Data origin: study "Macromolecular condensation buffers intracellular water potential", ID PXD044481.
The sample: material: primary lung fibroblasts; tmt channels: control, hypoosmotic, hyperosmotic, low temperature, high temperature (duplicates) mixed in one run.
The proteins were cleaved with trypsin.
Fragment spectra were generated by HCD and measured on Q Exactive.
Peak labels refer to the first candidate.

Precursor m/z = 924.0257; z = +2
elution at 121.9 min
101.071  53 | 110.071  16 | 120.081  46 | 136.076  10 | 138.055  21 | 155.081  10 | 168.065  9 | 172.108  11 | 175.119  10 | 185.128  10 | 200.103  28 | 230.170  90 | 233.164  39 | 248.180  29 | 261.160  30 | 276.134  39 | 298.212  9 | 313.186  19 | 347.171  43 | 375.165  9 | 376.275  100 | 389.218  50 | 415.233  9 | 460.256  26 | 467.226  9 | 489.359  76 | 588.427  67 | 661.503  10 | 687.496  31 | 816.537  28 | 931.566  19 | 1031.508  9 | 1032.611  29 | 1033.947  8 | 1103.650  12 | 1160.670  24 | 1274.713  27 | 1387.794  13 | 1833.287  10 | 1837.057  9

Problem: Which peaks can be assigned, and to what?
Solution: y1 at 376.275 | y2 at 489.359 | y3 at 588.427 | y4 at 687.496 | y5 at 816.537 | y6 at 931.566 | y7 at 1032.611 | y8 at 1103.650 | y9 at 1160.670 | y10 at 1274.713 | y11 at 1387.794 | b2 at 261.160 | b3 at 389.218 | b4 at 460.256 | b10 at 1031.508 | a2 at 233.164 | internal QA-CO at 172.108 | internal AL at 185.128 | internal QA at 200.103 | internal FQ at 276.134 | internal QAL at 313.186 | internal FQA at 347.171 | imm(Q) at 101.071 | imm(F) at 120.081 | tag ion at 230.170

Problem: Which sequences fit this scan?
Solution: IFQALNGATDEVVLK(tmt), probability 99%

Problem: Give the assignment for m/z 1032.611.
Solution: You are looking at y7 at m/z 1032.611, which corresponds to the last 7 residues (TDEVVLK), charge 1+.

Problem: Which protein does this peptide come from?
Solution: Procollagen-lysine,2-oxoglutarate 5-dioxygenase 2 (Plod2, Q9R0B9), residues 218 to 232.

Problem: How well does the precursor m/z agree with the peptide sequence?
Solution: Compared with the calculated m/z (924.0274), the error amounts to -1.9 ppm.